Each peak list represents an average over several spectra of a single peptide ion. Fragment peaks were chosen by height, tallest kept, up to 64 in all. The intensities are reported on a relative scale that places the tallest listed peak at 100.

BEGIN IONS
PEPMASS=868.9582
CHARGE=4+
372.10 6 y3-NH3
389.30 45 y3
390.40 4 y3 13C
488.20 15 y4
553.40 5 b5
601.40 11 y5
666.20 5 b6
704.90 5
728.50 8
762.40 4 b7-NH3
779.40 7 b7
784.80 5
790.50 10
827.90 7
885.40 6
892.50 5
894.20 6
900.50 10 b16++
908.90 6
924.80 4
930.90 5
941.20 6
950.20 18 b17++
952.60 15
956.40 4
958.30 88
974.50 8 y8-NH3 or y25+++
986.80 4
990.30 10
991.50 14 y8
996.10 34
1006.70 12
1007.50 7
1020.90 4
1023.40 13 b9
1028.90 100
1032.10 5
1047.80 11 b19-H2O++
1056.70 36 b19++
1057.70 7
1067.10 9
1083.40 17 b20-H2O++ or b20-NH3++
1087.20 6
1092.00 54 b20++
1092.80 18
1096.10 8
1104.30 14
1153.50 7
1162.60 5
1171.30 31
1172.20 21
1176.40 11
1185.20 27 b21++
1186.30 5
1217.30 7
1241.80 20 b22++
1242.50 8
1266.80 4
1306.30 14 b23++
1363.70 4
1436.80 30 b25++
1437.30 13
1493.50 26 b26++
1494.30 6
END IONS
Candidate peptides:
1) NPDILLLDEPTNHLDVVNVAWLENFLVNQK (99%)
Mods: none; Elemental formula: C158H246N40O48; Explained intensity: 43%; Taxon: Schizosaccharomyces pombe; Residues the ladder does not order: N1-L5, D8-E9, P10-V16, N18-V19, N24-F25, N28-K30

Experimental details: Sampled organism(s): Schizosaccharomyces pombe. Dissociation method: CID. Fragment masses are of low resolution, good to about 0.5 m/z.